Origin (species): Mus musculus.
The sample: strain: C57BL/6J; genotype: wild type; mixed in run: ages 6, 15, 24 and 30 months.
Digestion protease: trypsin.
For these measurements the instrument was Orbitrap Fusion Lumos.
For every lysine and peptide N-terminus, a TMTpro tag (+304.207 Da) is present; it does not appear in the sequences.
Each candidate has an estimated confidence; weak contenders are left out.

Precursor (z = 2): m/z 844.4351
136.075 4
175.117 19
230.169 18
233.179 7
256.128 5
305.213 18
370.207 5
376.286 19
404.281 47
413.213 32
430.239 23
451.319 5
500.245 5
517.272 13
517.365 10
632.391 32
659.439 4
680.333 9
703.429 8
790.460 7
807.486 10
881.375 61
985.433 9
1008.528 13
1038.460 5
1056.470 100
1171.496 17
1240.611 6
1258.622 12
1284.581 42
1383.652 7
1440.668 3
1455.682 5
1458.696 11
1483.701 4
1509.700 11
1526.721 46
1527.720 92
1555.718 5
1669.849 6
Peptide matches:
1. VLDASW[+31.9898]YSPGTR: good, 90%
Mods: dioxidation on W6 | Formula: C69[13C]7H115N17[15N]2O24 | Precursor error: +1.1 ppm | Explained intensity: 69% | Cleavages seen: 9 of 11 | From protein: Thiosulfate sulfurtransferase (Tst, P52196) | Residues: 31-42 | Precursor neutral mass: 1686.856 Da
Explained peaks:
  175.117 y1
  430.239 y4
  517.272 y5
  680.333 y6
  985.433 y8
  1056.470 y9
  1171.496 y10
  1284.581 y11
  404.281 b1
  517.365 b2
  632.391 b3
  703.429 b4
  790.460 b5
  1008.528 b6
  1258.622 b8
  413.213 y4-NH3
  500.245 y5-NH3
  881.375 y7-NH3
  1038.460 y9-H2O
  1240.611 b8-H2O
  376.286 a1
  256.128 internal-PGT
  136.075 Imm-Y
  305.213 tag ion